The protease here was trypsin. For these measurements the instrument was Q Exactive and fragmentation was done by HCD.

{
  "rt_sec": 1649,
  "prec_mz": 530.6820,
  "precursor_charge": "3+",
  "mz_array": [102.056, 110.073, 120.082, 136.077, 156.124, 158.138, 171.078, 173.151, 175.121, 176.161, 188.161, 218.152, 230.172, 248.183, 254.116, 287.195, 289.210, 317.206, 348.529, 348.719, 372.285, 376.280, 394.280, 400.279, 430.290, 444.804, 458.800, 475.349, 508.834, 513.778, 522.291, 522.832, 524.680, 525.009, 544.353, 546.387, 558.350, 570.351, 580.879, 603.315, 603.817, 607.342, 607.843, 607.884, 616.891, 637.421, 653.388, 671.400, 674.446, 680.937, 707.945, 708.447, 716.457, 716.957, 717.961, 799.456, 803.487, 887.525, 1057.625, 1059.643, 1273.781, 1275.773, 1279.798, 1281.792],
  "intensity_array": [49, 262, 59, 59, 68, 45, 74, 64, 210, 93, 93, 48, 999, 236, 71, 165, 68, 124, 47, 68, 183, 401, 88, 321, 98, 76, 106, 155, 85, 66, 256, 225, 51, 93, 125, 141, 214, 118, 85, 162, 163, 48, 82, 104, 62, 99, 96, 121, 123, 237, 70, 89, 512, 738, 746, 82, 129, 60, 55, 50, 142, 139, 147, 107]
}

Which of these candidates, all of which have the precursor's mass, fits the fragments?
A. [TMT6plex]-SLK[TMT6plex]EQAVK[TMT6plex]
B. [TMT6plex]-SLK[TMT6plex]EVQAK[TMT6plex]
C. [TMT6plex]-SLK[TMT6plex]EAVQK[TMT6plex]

A

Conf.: very high, 99%
Fragment ions:
y1: 376.280
y2: 475.349
y3: 546.387
y4: 674.446
y5: 803.487
y6^2+: 580.879
y7^2+: 637.421
b1: 317.206
b2: 430.290
b3^2+: 394.280
b4^2+: 458.800
b5^2+: 522.832
b6^2+: 558.350
b7^2+: 607.884
a1: 289.210
p-H2O^3+: 524.680
p-NH3^3+: 525.009
imm(E): 102.056
cleaved tag: 230.172